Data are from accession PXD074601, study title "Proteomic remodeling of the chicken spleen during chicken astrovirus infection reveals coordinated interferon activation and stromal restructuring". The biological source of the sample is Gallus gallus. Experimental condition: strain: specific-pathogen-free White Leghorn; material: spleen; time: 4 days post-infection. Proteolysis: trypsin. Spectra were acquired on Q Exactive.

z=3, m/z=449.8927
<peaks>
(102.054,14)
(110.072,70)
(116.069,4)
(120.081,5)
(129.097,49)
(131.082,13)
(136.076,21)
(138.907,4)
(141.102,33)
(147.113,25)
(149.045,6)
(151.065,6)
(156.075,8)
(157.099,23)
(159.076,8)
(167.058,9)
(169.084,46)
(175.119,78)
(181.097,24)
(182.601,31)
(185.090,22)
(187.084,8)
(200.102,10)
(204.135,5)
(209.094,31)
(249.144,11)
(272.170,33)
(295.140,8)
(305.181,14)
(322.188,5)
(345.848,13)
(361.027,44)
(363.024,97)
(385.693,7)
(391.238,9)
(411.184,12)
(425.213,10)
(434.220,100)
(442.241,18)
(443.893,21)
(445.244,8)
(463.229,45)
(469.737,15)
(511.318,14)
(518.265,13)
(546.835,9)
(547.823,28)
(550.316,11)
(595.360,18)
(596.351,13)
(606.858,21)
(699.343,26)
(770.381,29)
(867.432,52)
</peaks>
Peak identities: [(147.11, "y1 +K"), (305.18, "y3 +GT"), (442.24, "y4 +H"), (699.34, "y6 +EQ"), (770.38, "y7 +A"), (385.69, "y7²⁺"), (867.43, "y8 +P"), (434.22, "y8²⁺"), (469.74, "y9²⁺ +A"), (518.27, "y10²⁺ +P"), (345.85, "y10³⁺"), (116.07, "y2-NH3²⁺"), (425.21, "y4-NH3"), (209.09, "b2-NH3"), (295.14, "b3-H2O"), (463.23, "b5-H2O"), (443.89, "prec-H2O³⁺"), (102.05, "imm E"), (110.07, "imm H")]
Candidate peptides: {"QPSPAPAEQHGTK": "99%"}
Modified residues: none | Chemical formula: C57H90N18O20 | Precursor mass error: -1.2 ppm | Share of listed intensity explained: 41% | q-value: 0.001 | From protein: Long-chain specific acyl-CoA dehydrogenase, mitochondrial (RCJMB04_19o8, Q5ZJ93) | Protein's organism: Gallus gallus | Measured neutral mass: 1346.656 Da | Residues whose order the peaks leave open: Q1-S3, E8-Q9, G11-T12